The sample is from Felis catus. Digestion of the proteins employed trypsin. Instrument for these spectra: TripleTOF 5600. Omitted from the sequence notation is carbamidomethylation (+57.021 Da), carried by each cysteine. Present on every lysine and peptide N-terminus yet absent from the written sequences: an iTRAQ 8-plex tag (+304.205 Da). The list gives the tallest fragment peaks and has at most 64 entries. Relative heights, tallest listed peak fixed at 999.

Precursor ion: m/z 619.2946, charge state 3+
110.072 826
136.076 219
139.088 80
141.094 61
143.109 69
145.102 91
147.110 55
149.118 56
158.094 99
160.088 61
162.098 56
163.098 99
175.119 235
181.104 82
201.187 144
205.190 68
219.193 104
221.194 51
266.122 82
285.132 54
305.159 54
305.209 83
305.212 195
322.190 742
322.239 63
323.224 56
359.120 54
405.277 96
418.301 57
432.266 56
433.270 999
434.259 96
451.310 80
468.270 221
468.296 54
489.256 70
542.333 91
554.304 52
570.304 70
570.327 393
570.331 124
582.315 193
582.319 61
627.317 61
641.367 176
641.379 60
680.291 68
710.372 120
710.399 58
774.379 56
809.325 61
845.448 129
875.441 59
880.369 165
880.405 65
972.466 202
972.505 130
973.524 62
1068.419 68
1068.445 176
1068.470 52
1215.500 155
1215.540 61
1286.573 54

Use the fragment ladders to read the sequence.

Precursor (3+) at m/z 619.2946: neutral mass 1854.862 Da.

y series (read from the C-terminus; start 19.018, water plus a proton):
y1 175.119: +156.101 = R
y2 322.190: +147.071 = F
y? 680.291: +358.101 = a gap, not read here
y? 880.369: +200.078 = a gap that could be A + E
y? 1068.445: +188.076 = a gap that could be G + M, or S + T
y? 1215.500: +147.055 = F
Subtracting the last y ion from MH+: 640.37 = a gap, not read here

b ions: N-terminus first, starting mass one proton (1.007):
b1 433.270: +432.263 = Q with the terminal +304.21
b2 570.331: +137.061 = H
b3 641.367: +71.036 = A
b5 845.448: +204.081 = a gap that could be F + G

Between the cleavages of b 845.448 and y 1068.445, by the precursor mass: 57.02 = G
Between the cleavages of b 845.448 and y 880.369, by the precursor mass: 131.06 = M

From these steps alone: QHAFGM{200.078}{358.101}FR.

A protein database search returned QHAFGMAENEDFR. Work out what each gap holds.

The gap of 200.078 is AE, calculated 200.080.
The gap of 358.101 is NED, calculated 358.112.
Its calculated mass is 1854.863 Da, and the precursor gives 1854.862.

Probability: 0.99
Peak annotations: {"110.072": "imm H", "158.094": "y1-NH3", "175.119": "y1", "305.159": "y2-NH3", "305.212": "cleaved tag", "322.190": "y2", "359.120": "int NED", "405.277": "a1", "433.270": "b1", "542.333": "a2", "570.331": "b2", "641.367": "b3", "680.291": "y5", "845.448": "b5", "880.369": "y7", "1068.445": "y9", "1215.500": "y10", "1286.573": "y11"}